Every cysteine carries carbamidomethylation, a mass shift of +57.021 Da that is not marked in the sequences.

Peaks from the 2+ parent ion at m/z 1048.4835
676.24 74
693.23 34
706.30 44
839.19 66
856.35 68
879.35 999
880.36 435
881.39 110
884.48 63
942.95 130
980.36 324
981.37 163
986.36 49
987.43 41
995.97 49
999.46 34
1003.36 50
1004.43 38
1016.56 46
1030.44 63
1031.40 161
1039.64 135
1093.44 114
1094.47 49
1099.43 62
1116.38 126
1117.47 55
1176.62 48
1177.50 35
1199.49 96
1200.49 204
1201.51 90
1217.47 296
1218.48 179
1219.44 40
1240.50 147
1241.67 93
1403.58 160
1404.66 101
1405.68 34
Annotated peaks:
676.24	b_6-NH3+
693.23	b_6+
839.19	b_7-NH3+
856.35	b_7+
879.35	y_7+
880.36	y_7+ isotope
980.36	y_8+
981.37	y_8+ isotope
986.36	b_8-NH3+
1003.36	b_8+
1004.43	b_8+ isotope
1039.64	precursor-H2O++
1093.44	y_9+
1094.47	y_9+ isotope
1099.43	b_9-NH3+
1116.38	b_9+
1117.47	b_9+ isotope
1199.49	b_10-H2O+
1200.49	b_10-NH3+
1201.51	b_10-NH3+ isotope
1217.47	b_10+
1218.48	b_10+ isotope
1240.50	y_10+
1241.67	y_10+ isotope
1403.58	y_11+
1404.66	y_11+ isotope
First choice: CVGYNVYFLTPPTNCYK
Probability correct: 90%
Calculated monoisotopic mass: 2094.9543 Da
Matched intensity: 82%
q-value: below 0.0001
Precursor neutral mass: 2094.952 Da
Residues the ladder does not order: C1-V6, P11-K17

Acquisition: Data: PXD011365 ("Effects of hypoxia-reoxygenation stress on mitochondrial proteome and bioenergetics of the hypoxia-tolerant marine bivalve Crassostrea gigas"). The sample material stems from Magallana gigas. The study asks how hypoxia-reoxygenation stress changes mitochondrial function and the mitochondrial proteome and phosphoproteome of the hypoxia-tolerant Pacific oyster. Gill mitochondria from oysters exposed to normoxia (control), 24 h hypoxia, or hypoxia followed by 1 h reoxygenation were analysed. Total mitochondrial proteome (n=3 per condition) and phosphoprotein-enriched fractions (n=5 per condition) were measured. Conditions of this sample: material: gill mitochondria; extract: phosphoprotein-enriched mitochondrial proteins. The proteins underwent trypsin digestion. Fragment tolerance: 0.5 m/z.